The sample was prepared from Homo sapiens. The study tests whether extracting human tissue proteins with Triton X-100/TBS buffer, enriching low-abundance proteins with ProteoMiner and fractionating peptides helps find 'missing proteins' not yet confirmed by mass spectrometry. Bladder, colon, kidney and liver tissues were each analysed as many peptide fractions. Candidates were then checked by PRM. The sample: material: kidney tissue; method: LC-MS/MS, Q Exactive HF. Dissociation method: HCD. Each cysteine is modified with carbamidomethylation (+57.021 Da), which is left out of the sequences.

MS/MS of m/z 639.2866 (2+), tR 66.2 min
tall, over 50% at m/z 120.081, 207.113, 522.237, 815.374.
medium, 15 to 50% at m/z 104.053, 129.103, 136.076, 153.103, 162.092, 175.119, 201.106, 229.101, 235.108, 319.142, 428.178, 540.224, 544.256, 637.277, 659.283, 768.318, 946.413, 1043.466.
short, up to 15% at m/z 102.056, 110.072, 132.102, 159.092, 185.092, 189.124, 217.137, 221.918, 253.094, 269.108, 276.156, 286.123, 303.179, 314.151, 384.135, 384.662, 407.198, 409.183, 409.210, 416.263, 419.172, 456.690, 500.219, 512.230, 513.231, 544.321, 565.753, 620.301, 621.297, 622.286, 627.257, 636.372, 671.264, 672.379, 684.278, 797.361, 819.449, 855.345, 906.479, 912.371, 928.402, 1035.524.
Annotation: 522.237: y10^2, 120.081: imm(F), 815.374: y8, 207.113: a2, 201.106: int. PM-CO, 946.413: y9, 1043.466: y10, 229.101: int. PM, 637.277: int. PMGVDH, 235.108: b2, 659.283: y6, 544.256: y5, 104.053: imm(M), 110.072: imm(H), 189.124: y2, 132.102: y1, 513.231: y10-H2O^2, 409.183: int. GVDH, 276.156: y3, 253.094: int. DH, 500.219: int. PMGVD, 797.361: y8-H2O, 185.092: int. SP, 314.151: b3-H2O, 286.123: int. PMG, 269.108: int. HM, 407.198: y4, 928.402: y9-H2O, 565.753: y11^2, 384.135: int. DHM
Best candidate: FSPMGVDHMSGL (very strong)
Modifications: none
Elemental formula: C55H84N14O17S2
Theoretical neutral mass: 1276.5580 Da
Protein match: ELAV-like protein 1 (ELAVL1, Q15717)
Location: 220-231
Protein's organism: Homo sapiens
Precursor neutral mass: 1276.559 Da
Order not fixed by the main ion series: G5-V6